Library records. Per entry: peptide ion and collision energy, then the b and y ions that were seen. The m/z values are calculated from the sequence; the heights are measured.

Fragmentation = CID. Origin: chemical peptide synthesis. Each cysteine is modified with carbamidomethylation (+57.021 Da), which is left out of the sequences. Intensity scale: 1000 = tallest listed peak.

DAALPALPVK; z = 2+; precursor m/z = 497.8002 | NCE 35
147.113  5 y1,
187.071  64 b2,
246.181  2 y2,
258.108  291 b3,
264.181  1 y5(2+),
312.708  26 y6(2+),
343.234  117 y3,
369.250  19 y7(2+),
371.193  453 b4,
404.768  21 y8(2+),
440.287  17 y9(2+),
456.318  16 y4,
468.245  20 b5,
527.355  9 y5,
539.282  11 b6,
624.408  1000 y6,
652.366  43 b7,
737.492  112 y7,
749.419  3 b8,
808.529  71 y8,
848.488  18 b9,
879.566  1 y9

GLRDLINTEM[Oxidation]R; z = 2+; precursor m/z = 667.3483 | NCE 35
278.166  16 b5(2+),
322.154  271 y2,
327.214  74 b3,
390.189  20 y6(2+),
442.241  210 b4,
442.253  210 b8(2+),
446.731  5 y7(2+),
451.197  36 y3,
504.245  9 y8(2+),
552.245  95 y4,
555.325  80 b5,
580.292  164 b10(2+),
582.296  54 y9(2+),
638.838  182 y10(2+),
779.372  96 y6,
782.452  48 b7,
883.500  31 b8,
892.456  212 y7,
1007.483  104 y8,
1012.542  1000 b9,
1159.578  119 b10,
1163.584  5 y9

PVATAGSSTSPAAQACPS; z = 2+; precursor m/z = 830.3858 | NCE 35
268.166  22 b3,
363.133  244 y3,
369.213  53 b4,
434.170  75 y4,
440.250  30 b5,
497.272  27 b6,
562.229  238 y5,
584.304  90 b7,
633.266  146 y6,
671.336  37 b8,
704.303  25 y7,
772.384  250 b9,
801.356  842 y8,
859.416  463 b10,
888.388  327 y9,
956.468  14 b11,
989.436  55 y10,
1027.505  162 b12,
1076.468  125 y11,
1098.543  303 b13,
1163.500  24 y12,
1220.521  71 y13,
1226.601  213 b14,
1291.558  54 y14,
1297.638  337 b15,
1392.606  77 y15,
1457.669  1000 b16

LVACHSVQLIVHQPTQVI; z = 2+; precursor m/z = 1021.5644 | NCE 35
444.228  9 b4,
557.329  86 y5,
561.310  74 b10(2+),
574.345  19 y10(2+),
581.286  33 b5,
638.375  19 y11(2+),
668.318  99 b6,
679.374  59 b12(2+),
685.388  57 y6,
687.909  29 y12(2+),
731.425  72 y13(2+),
743.403  135 b13(2+),
767.387  147 b7,
799.954  60 y14(2+),
822.447  211 y7,
842.454  72 b15(2+),
895.445  163 b8,
906.483  1000 b16(2+),
915.488  330 y16(2+),
921.515  193 y8,
956.017  948 b17(2+),
965.022  121 y17(2+),
1008.530  165 b9,
1034.599  39 y9,
1121.614  188 b10,
1147.683  51 y10,
1220.682  317 b11,
1275.742  86 y11,
1357.741  129 b12,
1374.810  71 y12,
1461.842  81 y13,
1485.799  480 b13

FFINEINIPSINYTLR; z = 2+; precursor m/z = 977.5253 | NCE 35
288.203  2 y2,
295.144  5 b2,
389.251  12 y3,
408.228  5 b3,
482.267  2 y8(2+),
522.271  15 b4,
552.314  20 y4,
651.314  35 b5,
652.372  32 y11(2+),
666.357  75 y5,
764.398  59 b6,
779.441  16 y6,
830.457  26 y14(2+),
866.473  23 y7,
878.441  74 b7,
963.526  1000 y8,
991.525  190 b8,
1076.610  100 y9,
1088.578  12 b9,
1175.609  7 b10,
1190.653  206 y10,
1288.694  34 b11,
1303.737  84 y11,
1402.737  6 b12,
1432.779  24 y12,
1546.822  16 y13,
1565.800  12 b13,
1659.906  3 y14,
1666.848  7 b14,
1779.932  8 b15,
1806.975  1 y15

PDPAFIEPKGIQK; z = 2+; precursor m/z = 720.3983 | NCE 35
213.087  5 b2,
275.171  4 y2,
310.140  7 b3,
381.177  24 b4,
388.255  5 y3,
400.237  2 y7(2+),
445.277  29 y4,
498.263  6 b9(2+),
526.774  3 b10(2+),
528.245  56 b5,
530.313  44 y9(2+),
565.832  9 y10(2+),
573.372  13 y5,
583.316  3 b11(2+),
614.358  1000 y11(2+),
641.329  57 b6,
647.346  12 b12(2+),
670.425  142 y6,
671.872  73 y12(2+),
770.372  52 b7,
799.467  79 y7,
867.425  5 b8,
912.551  112 y8,
995.520  6 b9,
1052.541  2 b10,
1059.620  65 y9,
1130.657  9 y10,
1165.625  19 b11,
1227.710  25 y11,
1293.684  14 b12,
1342.737  2 y12

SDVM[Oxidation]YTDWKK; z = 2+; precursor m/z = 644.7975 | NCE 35
203.066  15 b2,
275.208  33 y2,
302.135  70 b3,
339.184  19 y5(2+),
420.716  4 y6(2+),
449.170  134 b4,
461.287  292 y3,
494.234  104 y7(2+),
543.768  1000 y8(2+),
571.745  2 b9(2+),
576.314  115 y4,
601.282  45 y9(2+),
612.233  93 b5,
677.362  197 y5,
713.281  43 b6,
828.308  138 b7,
840.425  414 y6,
987.460  194 y7,
1014.387  79 b8,
1086.529  30 y8,
1142.482  30 b9

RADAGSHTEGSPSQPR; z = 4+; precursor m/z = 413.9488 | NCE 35
136.589  15 y2(2+),
172.090  1 b3(2+),
175.119  12 y1,
200.619  8 y3(2+),
228.146  4 b2,
236.119  3 b5(2+),
244.135  1 y4(2+),
272.172  373 y2,
279.635  1 b6(2+),
292.661  391 y5(2+),
328.149  8 b10(3+),
336.177  27 y6(2+),
343.172  314 b3,
348.165  213 b7(2+),
357.160  73 b11(3+),
365.844  2 y10(3+),
389.511  58 b12(3+),
398.688  33 b8(2+),
400.230  12 y3,
414.210  5 b4,
418.522  206 b13(3+),
437.541  34 y13(3+),
461.208  90 b14(3+),
463.210  43 b9(2+),
471.231  18 b5,
487.262  65 y4,
491.720  274 b10(2+),
493.559  6 b15(3+),
499.562  10 y15(3+),
535.237  1000 b11(2+),
558.263  30 b6,
584.315  93 y5,
620.289  1 y12(2+),
627.279  62 b13(2+),
655.808  1 y13(2+),
671.347  1 y6,
691.308  21 b14(2+),
695.322  8 b7,
713.321  1 y14(2+),
728.369  6 y7,
739.835  1 b15(2+),
796.370  1 b8,
925.412  1 b9,
1069.466  1 b11

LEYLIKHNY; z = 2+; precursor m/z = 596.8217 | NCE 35
182.081  14 y1,
243.134  319 b2,
281.143  3 y4(2+),
296.124  114 y2,
337.685  10 y5(2+),
394.227  73 y6(2+),
406.197  342 b3,
433.183  277 y3,
449.263  18 b7(2+),
475.758  1000 y7(2+),
506.285  386 b8(2+),
519.281  206 b4,
540.280  277 y8(2+),
561.278  338 y4,
632.365  96 b5,
674.362  424 y5,
760.460  14 b6,
787.446  301 y6,
897.519  34 b7,
950.509  408 y7,
1011.562  10 b8,
1079.552  15 y8

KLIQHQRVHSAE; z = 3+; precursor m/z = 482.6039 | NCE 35
148.060  83 y1,
178.139  1 b3(2+),
219.098  12 y2,
222.098  2 y4(2+),
242.168  20 b4(2+),
242.186  20 b2,
306.130  12 y3,
310.698  4 b5(2+),
355.270  10 b3,
413.712  10 y7(2+),
443.188  21 y4,
483.329  1 b4,
502.312  11 b8(2+),
542.257  7 y5,
546.271  13 y9(2+),
570.841  49 b9(2+),
602.813  120 y10(2+),
614.357  58 b10(2+),
620.388  11 b5,
649.876  1000 b11(2+),
659.355  277 y11(2+),
698.358  7 y6,
748.446  1 b6,
826.417  9 y7,
904.548  1 b7,
963.476  4 y8,
1003.616  1 b8,
1091.534  1 y9

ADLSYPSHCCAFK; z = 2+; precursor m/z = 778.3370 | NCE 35
294.181  41 y2,
300.155  9 b3,
365.218  12 y3,
387.187  30 b4,
411.673  10 y6(2+),
436.201  7 b8(2+),
455.189  8 y7(2+),
503.715  160 y8(2+),
516.216  14 b9(2+),
525.249  23 y4,
550.251  52 b5,
585.247  169 y9(2+),
596.232  9 b10(2+),
628.763  141 y10(2+),
647.304  12 b6,
685.280  565 y5,
685.305  565 y11(2+),
705.284  5 b12(2+),
734.336  19 b7,
822.339  53 y6,
871.394  26 b8,
909.371  51 y7,
1006.423  1000 y8,
1031.425  15 b9,
1169.487  97 y9,
1191.456  11 b10,
1256.519  45 y10,
1262.493  28 b11,
1369.603  1 y11,
1409.561  53 b12

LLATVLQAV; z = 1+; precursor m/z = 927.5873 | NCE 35
298.213  20 b3,
317.182  3 y3,
399.260  11 b4,
430.266  30 y4,
498.329  75 b5,
529.334  1000 y5,
611.413  85 b6,
630.382  37 y6,
701.419  29 y7,
739.471  199 b7,
810.508  954 b8,
814.503  8 y8

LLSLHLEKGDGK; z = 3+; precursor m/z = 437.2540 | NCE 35
147.113  12 y1,
188.595  2 y4(2+),
204.134  536 y2,
227.175  592 b2,
252.642  14 y5(2+),
314.207  44 b3,
317.164  14 y6(2+),
319.161  6 y3,
339.221  8 b6(2+),
376.183  40 y4,
442.235  2 y8(2+),
467.790  17 b8(2+),
498.777  141 y9(2+),
504.278  41 y5,
553.814  1000 b10(2+),
564.350  34 b5,
582.325  52 b11(2+),
598.835  763 y11(2+),
633.320  34 y6,
677.434  12 b6,
746.404  50 y7,
806.477  18 b7,
883.463  11 y8,
934.572  1 b8,
991.594  1 b9,
996.547  1 y9